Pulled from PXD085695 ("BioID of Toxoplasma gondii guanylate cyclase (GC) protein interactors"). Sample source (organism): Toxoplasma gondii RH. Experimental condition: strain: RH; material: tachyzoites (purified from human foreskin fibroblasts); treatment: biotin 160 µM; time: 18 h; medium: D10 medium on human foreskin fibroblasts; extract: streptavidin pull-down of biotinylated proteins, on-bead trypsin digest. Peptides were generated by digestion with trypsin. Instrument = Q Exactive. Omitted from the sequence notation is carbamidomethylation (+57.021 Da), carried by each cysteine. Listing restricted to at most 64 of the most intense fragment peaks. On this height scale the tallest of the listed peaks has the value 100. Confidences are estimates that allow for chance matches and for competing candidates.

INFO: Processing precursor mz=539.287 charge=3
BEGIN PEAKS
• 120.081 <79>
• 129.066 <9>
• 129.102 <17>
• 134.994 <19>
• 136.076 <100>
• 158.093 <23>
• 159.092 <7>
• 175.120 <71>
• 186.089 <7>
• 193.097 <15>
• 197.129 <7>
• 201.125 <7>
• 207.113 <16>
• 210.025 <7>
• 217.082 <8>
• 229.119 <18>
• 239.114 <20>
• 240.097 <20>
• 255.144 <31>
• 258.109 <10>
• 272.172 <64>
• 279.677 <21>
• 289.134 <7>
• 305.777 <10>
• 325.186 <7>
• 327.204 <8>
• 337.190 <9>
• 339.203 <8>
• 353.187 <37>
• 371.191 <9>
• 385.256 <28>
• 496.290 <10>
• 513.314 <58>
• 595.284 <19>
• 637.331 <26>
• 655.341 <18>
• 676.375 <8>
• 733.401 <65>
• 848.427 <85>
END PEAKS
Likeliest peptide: EQLVNALDGYQIPR [high]
PTMs: none; Formula: C71H114N20O23; Calculated mass: 1614.8366 Da; Intensity explained: 72%; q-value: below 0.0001; Source protein: Acetyl-coA carboxylase (BN1205_071180, V4YZX5); Neutral mass: 1614.839 Da; Residues whose order the peaks leave open: E1-Q2, V4-A6
Annotated peaks:
175.120 y1
272.172 y2
385.256 y3
513.314 y4
676.375 y5
733.401 y6
848.427 y7
258.109 b2
371.191 b3
655.341 b6
158.093 y1-NH3
255.144 y2-NH3
496.290 y4-NH3
240.097 b2-H2O
353.187 b3-H2O
637.331 b6-H2O
186.089 int. NA
201.125 int. LD-CO
229.119 int. LD
327.204 int. LVN
339.203 int. QIP
136.076 immonium Y